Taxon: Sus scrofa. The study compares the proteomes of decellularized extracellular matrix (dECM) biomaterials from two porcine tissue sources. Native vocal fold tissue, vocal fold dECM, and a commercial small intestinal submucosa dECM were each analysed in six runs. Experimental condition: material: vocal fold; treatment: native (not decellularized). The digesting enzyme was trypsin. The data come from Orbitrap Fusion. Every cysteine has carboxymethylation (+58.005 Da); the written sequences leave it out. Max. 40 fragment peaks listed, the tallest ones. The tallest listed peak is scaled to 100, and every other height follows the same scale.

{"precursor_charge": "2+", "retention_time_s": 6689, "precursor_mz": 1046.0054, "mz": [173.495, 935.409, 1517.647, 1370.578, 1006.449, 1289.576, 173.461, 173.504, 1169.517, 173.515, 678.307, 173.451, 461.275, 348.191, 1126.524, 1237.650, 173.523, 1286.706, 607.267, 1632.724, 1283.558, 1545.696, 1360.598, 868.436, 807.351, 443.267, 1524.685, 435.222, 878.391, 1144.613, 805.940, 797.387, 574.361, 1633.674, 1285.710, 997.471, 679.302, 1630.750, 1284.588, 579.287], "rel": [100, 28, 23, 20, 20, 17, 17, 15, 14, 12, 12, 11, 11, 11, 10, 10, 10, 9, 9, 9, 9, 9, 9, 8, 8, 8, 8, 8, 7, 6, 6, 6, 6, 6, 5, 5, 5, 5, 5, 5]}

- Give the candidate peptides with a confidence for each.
  LLSFLFSNYAGAEAGDSGGSK
Estimated confidence: 99%

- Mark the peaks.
    348.191 y4
  435.222 y5
  607.267 y7
  678.307 y8
  807.351 y9
  878.391 y10
  935.409 y11
  1006.449 y12
  1169.517 y13
  1283.558 y14
  1370.578 y15
  1517.647 y16
  1630.750 y17
  461.275 b4
  574.361 b5
  443.267 b4-H2O

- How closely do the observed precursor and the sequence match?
  Referenced to the computed m/z of 1046.0051, the error is +0.3 ppm.